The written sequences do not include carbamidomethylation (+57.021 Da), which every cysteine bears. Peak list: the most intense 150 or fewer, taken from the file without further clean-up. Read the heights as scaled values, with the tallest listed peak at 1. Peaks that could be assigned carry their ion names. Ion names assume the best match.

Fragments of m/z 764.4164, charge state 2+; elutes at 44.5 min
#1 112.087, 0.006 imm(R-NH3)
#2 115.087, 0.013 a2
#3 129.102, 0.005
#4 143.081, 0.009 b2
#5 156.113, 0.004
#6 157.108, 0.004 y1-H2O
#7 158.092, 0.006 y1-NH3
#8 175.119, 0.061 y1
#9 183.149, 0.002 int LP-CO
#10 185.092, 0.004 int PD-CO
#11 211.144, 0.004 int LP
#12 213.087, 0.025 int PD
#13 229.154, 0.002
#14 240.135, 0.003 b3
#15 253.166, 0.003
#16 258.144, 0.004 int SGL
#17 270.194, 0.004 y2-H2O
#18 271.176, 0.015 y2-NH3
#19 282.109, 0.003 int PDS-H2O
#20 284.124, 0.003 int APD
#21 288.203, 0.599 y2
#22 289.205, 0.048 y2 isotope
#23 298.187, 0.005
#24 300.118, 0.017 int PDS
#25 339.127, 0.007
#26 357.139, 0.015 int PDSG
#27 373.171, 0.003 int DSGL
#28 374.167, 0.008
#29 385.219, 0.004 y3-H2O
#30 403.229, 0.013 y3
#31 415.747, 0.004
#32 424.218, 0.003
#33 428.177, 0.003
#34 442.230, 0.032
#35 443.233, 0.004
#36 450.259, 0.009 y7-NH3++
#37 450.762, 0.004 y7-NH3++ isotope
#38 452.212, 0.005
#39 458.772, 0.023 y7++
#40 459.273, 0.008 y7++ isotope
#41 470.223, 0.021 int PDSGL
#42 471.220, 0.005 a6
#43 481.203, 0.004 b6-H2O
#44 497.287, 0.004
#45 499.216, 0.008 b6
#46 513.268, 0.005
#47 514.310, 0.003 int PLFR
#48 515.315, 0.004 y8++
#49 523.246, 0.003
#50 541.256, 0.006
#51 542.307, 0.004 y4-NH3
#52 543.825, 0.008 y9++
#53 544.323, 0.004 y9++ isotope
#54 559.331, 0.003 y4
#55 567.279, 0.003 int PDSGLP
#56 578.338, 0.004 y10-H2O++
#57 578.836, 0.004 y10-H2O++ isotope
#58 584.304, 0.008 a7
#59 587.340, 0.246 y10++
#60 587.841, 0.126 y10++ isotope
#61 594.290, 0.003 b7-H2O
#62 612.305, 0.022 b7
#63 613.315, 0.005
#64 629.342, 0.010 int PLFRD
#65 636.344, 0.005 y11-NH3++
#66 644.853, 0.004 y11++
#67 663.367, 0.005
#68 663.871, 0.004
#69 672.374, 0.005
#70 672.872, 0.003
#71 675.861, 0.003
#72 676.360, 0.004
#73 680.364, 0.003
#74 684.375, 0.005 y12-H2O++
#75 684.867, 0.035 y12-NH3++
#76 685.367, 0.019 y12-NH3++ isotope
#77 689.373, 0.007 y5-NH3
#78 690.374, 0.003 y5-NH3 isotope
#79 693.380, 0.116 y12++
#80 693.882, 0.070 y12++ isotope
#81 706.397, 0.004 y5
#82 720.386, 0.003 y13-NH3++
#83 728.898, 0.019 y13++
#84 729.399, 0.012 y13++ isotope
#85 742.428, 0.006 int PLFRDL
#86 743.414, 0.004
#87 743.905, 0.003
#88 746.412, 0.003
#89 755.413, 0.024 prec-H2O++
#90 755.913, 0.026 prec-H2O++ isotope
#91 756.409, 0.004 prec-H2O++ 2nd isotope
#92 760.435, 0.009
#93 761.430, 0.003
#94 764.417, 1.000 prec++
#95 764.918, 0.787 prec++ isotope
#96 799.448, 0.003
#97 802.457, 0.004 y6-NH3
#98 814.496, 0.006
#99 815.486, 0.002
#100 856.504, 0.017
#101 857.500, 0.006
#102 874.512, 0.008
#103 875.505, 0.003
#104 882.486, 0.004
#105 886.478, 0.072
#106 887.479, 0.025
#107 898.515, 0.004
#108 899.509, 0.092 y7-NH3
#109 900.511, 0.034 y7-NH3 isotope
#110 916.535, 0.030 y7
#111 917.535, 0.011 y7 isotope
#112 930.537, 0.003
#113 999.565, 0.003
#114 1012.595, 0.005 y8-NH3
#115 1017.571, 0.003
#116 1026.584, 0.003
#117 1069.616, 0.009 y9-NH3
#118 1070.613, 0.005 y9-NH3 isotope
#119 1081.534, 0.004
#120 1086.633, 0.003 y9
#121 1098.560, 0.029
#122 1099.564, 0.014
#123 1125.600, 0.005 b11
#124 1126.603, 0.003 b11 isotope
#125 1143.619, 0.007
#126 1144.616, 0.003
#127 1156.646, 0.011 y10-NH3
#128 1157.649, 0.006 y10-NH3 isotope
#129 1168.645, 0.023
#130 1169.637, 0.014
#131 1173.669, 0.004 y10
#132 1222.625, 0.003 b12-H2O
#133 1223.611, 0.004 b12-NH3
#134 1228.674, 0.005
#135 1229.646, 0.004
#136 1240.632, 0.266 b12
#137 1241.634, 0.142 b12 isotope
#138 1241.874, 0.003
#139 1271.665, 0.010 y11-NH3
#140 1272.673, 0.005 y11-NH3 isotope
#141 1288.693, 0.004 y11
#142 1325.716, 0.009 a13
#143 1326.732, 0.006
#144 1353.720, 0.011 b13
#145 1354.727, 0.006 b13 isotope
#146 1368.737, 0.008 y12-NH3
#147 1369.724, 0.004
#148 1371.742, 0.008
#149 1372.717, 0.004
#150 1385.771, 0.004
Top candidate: AAPDSGLPLFRDLR (prob. 99%)
PTMs: none
Molecular formula: C68H110N20O20
Mass error: -1.5 ppm
Precursor neutral mass: 1526.818 Da
Order not fixed by the main ion series: P8-L9

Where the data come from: Recorded for this sample: run type: standard. Fragmentation was done with HCD. Material: synthetic peptides.